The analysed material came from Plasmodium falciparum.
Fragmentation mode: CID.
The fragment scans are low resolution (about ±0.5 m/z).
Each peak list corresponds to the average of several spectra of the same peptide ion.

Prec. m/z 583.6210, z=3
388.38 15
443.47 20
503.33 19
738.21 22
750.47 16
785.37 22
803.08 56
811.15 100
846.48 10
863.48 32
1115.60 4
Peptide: KQDALDNTNDMDLKK (prob. 0.99)
Formula: C71H121N21O28S | Calculated mass: 1747.8411 Da | Bonds covered: 6 of 14
Annotated peaks: y3 = 388.38 | y4 = 503.33 | y7 = 863.48 | y14^2 = 811.15 | b7 = 785.37 | b10 = 1115.60 | y7-17 = 846.48 | b4 or b8^2 = 443.47 | b13^2 or y13-18^2 = 738.21